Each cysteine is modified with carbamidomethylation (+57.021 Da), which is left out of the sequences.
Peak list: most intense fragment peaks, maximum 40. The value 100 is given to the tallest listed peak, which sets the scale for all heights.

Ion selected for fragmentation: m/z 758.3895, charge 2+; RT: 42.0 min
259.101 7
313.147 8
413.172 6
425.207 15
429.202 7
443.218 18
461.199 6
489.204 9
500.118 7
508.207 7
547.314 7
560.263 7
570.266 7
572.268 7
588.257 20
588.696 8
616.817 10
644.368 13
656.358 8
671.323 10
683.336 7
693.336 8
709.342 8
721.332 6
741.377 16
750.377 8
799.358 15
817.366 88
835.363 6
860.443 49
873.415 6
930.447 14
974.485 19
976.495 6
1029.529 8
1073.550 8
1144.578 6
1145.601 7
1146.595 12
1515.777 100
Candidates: {"IGNSAVNTDPLTSAR": 0.90}
PTMs: none; Chemical formula: C62H106N20O24; Calculated monoisotopic mass: 1514.7689 Da; Precursor error: -2.9 ppm; Explained intensity: 28%; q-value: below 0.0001; Protein match: RagB/SusD domain protein (Fjoh_4094, A5FCG9); Residues: 564-578; Species: Flavobacterium johnsoniae
Peak identities: 259.10: int. GNS, 425.21: b5-H2O, 443.22: b5, 547.31: y5, 644.37: y6, 693.34: y14-NH3++, 741.38: y7-H2O, 860.44: y8, 974.49: y9, 1073.55: y10, 1144.58: y11

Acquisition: The biological source of the sample is Flavobacterium johnsoniae. Experimental condition: medium: CYE medium. Protease for the digest: trypsin. Note that the instrument was timsTOF Pro.